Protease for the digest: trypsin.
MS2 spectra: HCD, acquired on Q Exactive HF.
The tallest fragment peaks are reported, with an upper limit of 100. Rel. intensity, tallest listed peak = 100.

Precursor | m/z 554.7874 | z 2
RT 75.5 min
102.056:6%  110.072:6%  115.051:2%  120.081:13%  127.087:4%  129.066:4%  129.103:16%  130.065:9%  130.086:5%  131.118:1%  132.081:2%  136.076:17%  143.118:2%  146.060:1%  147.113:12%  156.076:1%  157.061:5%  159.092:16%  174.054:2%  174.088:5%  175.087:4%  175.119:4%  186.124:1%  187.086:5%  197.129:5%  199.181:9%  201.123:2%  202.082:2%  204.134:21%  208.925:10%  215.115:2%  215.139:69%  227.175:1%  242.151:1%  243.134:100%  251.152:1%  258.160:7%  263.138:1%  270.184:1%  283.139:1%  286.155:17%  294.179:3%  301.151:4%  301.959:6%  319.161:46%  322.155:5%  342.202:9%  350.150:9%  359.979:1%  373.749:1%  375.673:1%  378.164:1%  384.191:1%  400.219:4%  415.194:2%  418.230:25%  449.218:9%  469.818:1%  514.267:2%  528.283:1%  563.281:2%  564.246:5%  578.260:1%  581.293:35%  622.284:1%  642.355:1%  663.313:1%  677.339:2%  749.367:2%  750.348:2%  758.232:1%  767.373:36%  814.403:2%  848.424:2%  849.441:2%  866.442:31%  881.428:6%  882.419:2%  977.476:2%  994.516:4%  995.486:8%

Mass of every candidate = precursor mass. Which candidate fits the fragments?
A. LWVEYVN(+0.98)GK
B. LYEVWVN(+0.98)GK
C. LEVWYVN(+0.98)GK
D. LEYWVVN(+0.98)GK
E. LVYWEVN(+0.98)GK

C, i.e. LEVWYVN(+0.98)GK.

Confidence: near certain
Matched peaks:
mz,ion
102.06,imm E
129.10,y1-H2O
130.09,y1-NH3
136.08,imm Y
147.11,y1
159.09,imm W
186.12,y2-H2O
204.13,y2
215.14,a2
243.13,b2
258.16,int VW-CO
263.14,int YV
286.16,int VW
301.15,y3-H2O
319.16,y3
322.16,int WY-CO
342.20,b3
350.15,int WY
375.67,y6-NH3++
378.16,int YVN(+0.98)
384.19,y6++
400.22,y4-H2O
418.23,y4
449.22,int VWY
528.28,b4
564.25,int WYVN(+0.98)
578.26,int EVWY
581.29,y5
750.35,y6-NH3
767.37,y6
866.44,y7
977.48,y8-H2O
995.49,y8